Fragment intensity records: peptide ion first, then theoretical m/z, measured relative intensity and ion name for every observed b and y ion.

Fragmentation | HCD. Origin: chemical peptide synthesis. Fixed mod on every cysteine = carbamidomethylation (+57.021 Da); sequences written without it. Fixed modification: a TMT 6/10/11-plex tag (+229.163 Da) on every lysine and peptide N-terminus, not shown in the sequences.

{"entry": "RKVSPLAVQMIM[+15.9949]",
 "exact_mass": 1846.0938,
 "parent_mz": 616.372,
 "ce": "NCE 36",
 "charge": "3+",
 "ions": [[166.053, 39, "y(1)"], [279.137, 16, "y(2)"], [410.178, 1, "y(3)"], [465.318, 1, "b(4)²⁺"], [570.387, 8, "b(6)²⁺"], [605.905, 37, "b(7)²⁺"], [655.440, 42, "b(8)²⁺"], [719.469, 100, "b(9)²⁺"], [784.989, 22, "b(10)²⁺"], [841.531, 2, "b(11)²⁺"], [1309.872, 2, "b(8)"]]}

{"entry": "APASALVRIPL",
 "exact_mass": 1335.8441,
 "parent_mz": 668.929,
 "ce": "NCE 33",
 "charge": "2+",
 "ions": [[229.155, 23, "y(2)"], [301.207, 100, "b(1)"], [342.239, 2, "y(3)"], [398.260, 2, "b(2)"], [469.297, 4, "b(3)"], [498.314, 59, "b(8)²⁺"], [518.829, 5, "y(10)²⁺"], [554.856, 33, "b(9)²⁺"], [556.329, 3, "b(4)"], [597.408, 3, "y(5)"], [603.382, 6, "b(10)²⁺"], [627.366, 10, "b(5)"], [710.492, 2, "y(6)"], [740.450, 13, "b(6)"], [781.529, 4, "y(7)"], [839.519, 4, "b(7)"], [868.561, 5, "y(8)"], [939.599, 3, "y(9)"], [1036.651, 74, "y(10)"], [1108.704, 6, "b(9)"]]}

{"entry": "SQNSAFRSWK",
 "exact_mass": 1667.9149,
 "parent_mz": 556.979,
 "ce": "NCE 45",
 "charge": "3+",
 "ions": [[317.202, 40, "b(1)"], [376.276, 100, "y(1)"], [403.248, 3, "y(4)²⁺"], [445.261, 59, "b(2)"], [476.782, 3, "y(5)²⁺"], [510.775, 16, "b(7)²⁺"], [512.300, 4, "y(6)²⁺"], [554.291, 4, "b(8)²⁺"], [555.817, 6, "y(7)²⁺"], [559.304, 74, "b(3)"], [562.355, 55, "y(2)"], [612.838, 4, "y(8)²⁺"], [646.336, 70, "b(4)"], [647.331, 22, "b(9)²⁺"], [649.387, 77, "y(3)"], [676.867, 4, "y(9)²⁺"], [717.373, 63, "b(5)"], [864.441, 21, "b(6)"], [1023.594, 2, "y(6)"], [1224.669, 4, "y(8)"], [1293.654, 2, "b(9)"]]}

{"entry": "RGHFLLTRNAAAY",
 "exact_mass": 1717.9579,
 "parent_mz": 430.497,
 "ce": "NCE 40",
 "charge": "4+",
 "ions": [[182.081, 100, "y(1)"], [193.639, 6, "b(1)²⁺"], [222.150, 6, "b(2)²⁺"], [253.118, 10, "y(2)"], [290.679, 14, "b(3)²⁺"], [364.214, 17, "b(4)²⁺"], [404.251, 43, "b(8)³⁺"], [420.756, 26, "b(5)²⁺"], [442.265, 52, "b(9)³⁺"], [443.293, 5, "b(2)"], [465.944, 25, "b(10)³⁺"], [477.298, 28, "b(6)²⁺"], [489.623, 14, "b(11)³⁺"], [513.302, 4, "b(12)³⁺"], [527.822, 12, "b(7)²⁺"], [580.352, 7, "b(3)"], [605.872, 7, "b(8)²⁺"], [662.894, 6, "b(9)²⁺"], [698.412, 13, "b(10)²⁺"]]}

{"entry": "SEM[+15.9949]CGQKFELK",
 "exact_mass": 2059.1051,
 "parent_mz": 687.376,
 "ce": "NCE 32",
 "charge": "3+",
 "ions": [[317.202, 39, "b(1)"], [376.276, 100, "y(1)"], [446.245, 67, "b(2)"], [489.360, 94, "y(2)"], [561.868, 56, "y(5)²⁺"], [593.280, 12, "b(3)"], [618.402, 59, "y(3)"], [625.897, 24, "y(6)²⁺"], [648.328, 43, "b(7)²⁺"], [654.408, 90, "y(7)²⁺"], [721.862, 25, "b(8)²⁺"], [734.423, 54, "y(8)²⁺"], [753.311, 8, "b(4)"], [765.471, 83, "y(4)"], [786.384, 55, "b(9)²⁺"], [807.941, 28, "y(9)²⁺"], [842.926, 42, "b(10)²⁺"], [872.462, 16, "y(10)²⁺"], [938.391, 10, "b(6)"], [1122.729, 9, "y(5)"], [1684.844, 26, "b(10)"]]}

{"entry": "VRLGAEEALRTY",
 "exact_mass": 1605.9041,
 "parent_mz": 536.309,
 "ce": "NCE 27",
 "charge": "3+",
 "ions": [[182.081, 27, "y(1)"], [243.174, 13, "b(2)²⁺"], [283.129, 30, "y(2)"], [428.266, 73, "b(6)²⁺"], [439.230, 26, "y(3)"], [492.787, 54, "b(7)²⁺"], [528.306, 100, "b(8)²⁺"], [552.314, 34, "y(4)"], [584.848, 54, "b(9)²⁺"], [623.351, 91, "y(5)"], [752.394, 77, "y(6)"], [881.436, 36, "y(7)"]]}

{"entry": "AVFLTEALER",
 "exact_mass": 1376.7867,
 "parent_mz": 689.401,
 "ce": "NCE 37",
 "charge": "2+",
 "ions": [[175.119, 100, "y(1)"], [301.207, 68, "b(1)"], [304.162, 7, "y(2)"], [400.276, 53, "b(2)"], [417.246, 4, "y(3)"], [488.283, 46, "y(4)"], [547.344, 45, "b(3)"], [617.325, 8, "y(5)"], [660.428, 41, "b(4)"], [718.373, 18, "y(6)"], [761.476, 24, "b(5)"], [831.457, 20, "y(7)"], [890.518, 42, "b(6)"], [961.556, 48, "b(7)"], [978.525, 43, "y(8)"], [1074.640, 12, "b(8)"], [1077.594, 34, "y(9)"], [1203.682, 14, "b(9)"]]}

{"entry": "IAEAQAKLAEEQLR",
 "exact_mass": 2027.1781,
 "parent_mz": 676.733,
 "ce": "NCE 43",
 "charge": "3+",
 "ions": [[175.119, 100, "y(1)"], [288.203, 13, "y(2)"], [343.254, 69, "b(1)"], [414.291, 38, "b(2)"], [416.262, 34, "y(3)"], [543.334, 55, "b(3)"], [545.304, 30, "y(4)"], [585.866, 42, "b(7)²⁺"], [608.367, 4, "y(8)²⁺"], [614.371, 26, "b(4)"], [642.408, 16, "b(8)²⁺"], [643.885, 5, "y(9)²⁺"], [674.347, 8, "y(5)"], [677.927, 12, "b(9)²⁺"], [707.914, 2, "y(10)²⁺"], [742.430, 33, "b(5)"], [743.433, 18, "y(11)²⁺"], [745.384, 15, "y(6)"], [806.969, 9, "b(11)²⁺"], [807.954, 5, "y(12)²⁺"], [813.467, 12, "b(6)"], [843.473, 11, "y(13)²⁺"], [858.468, 16, "y(7)"], [870.998, 3, "b(12)²⁺"], [927.540, 4, "b(13)²⁺"], [1215.726, 3, "y(8)"], [1286.763, 4, "y(9)"], [1414.822, 2, "y(10)"], [1485.859, 1, "y(11)"]]}

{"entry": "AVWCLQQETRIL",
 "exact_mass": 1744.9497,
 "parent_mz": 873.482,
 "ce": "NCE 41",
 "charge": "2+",
 "ions": [[245.186, 4, "y(2)"], [301.207, 100, "b(1)"], [400.276, 59, "b(2)"], [401.287, 14, "y(3)"], [502.335, 34, "y(4)"], [586.355, 24, "b(3)"], [631.377, 4, "y(5)"], [746.386, 39, "b(4)"], [751.393, 6, "b(10)²⁺"], [759.436, 4, "y(6)"], [807.935, 2, "b(11)²⁺"], [859.470, 19, "b(5)"], [887.495, 9, "y(7)"], [987.528, 13, "b(6)"], [1000.579, 8, "y(8)"], [1115.587, 5, "b(7)"], [1160.609, 10, "y(9)"], [1244.630, 2, "b(8)"], [1345.677, 3, "b(9)"], [1346.688, 14, "y(10)"], [1445.757, 6, "y(11)"]]}

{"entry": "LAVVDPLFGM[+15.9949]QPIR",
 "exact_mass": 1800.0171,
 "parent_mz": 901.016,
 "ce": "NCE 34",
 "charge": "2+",
 "ions": [[175.119, 8, "y(1)"], [343.254, 33, "b(1)"], [385.256, 6, "y(3)"], [414.291, 39, "b(2)"], [513.360, 36, "b(3)"], [612.428, 18, "b(4)"], [717.371, 2, "y(6)"], [727.455, 100, "b(5)"], [937.592, 8, "b(7)"], [1074.576, 33, "y(9)"], [1084.660, 5, "b(8)"], [1141.682, 2, "b(9)"], [1189.603, 3, "y(10)"], [1288.672, 5, "y(11)"], [1387.740, 3, "y(12)"], [1458.777, 5, "y(13)"]]}